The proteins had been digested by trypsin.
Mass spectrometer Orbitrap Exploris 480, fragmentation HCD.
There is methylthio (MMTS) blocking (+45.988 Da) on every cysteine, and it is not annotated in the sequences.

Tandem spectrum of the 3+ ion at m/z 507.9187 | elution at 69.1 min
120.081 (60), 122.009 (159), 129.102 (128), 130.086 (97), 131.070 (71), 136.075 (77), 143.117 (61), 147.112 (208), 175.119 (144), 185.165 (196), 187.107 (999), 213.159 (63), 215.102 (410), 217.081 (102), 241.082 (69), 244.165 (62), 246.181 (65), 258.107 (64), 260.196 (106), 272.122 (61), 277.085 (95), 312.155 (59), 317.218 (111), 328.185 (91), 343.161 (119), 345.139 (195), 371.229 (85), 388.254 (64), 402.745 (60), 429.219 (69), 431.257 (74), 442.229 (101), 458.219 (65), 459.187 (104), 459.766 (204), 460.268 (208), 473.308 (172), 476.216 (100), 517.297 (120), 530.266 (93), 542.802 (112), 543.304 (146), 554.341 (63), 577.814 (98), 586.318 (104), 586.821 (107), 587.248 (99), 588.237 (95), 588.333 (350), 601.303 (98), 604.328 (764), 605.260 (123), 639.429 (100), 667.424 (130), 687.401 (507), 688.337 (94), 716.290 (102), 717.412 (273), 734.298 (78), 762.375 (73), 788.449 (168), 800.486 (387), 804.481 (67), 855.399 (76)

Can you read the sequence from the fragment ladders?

The precursor ion at m/z 507.9187 carries charge 3+, so its neutral mass is 1520.734 Da.

y series, read from the C-terminus, beginning at water plus a proton (19.018):
y1 147.112: +128.094 = K
y2 260.196: +113.084 = L/I
y3 388.254: +128.058 = Q
y4 517.297: +129.043 = E
y5 604.328: +87.031 = S
y6 717.412: +113.084 = L/I
y7 788.449: +71.037 = A
Gap between the last y ion and the whole peptide (MH+): 733.29 = an unresolved gap

Stepping through the b ions from the N-terminus, beginning from a proton (1.007):
b ion 476.216: +475.209 = an unresolved gap
b ion 605.260: +129.044 = E
b ion 734.298: +129.038 = E

Combined: [475.209 Da]EEALSEQLK. These steps give only the mass of each gap. L is written for L/I.

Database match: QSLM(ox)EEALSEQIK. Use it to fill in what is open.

QSLM(ox) accounts for the 475.209 gap (calc. 475.210).
Whole peptide: calculated 1520.739 Da, measured 1520.734.

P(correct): 99%
Ions assigned: y1-H2O 129.102, y1-NH3 130.086, y1 147.112, y2 260.196, b3-NH3 312.155, SEQ internal 345.139, y3-NH3 371.229, y3 388.254, b4-NH3 459.187, b4 476.216, y4 517.297, y5-H2O 586.318, b5-H2O 587.248, b5-NH3 588.237, y5 604.328, b5 605.260, y12-H2O++ 688.337, b6-H2O 716.290, y6 717.412, b6 734.298, y7 788.449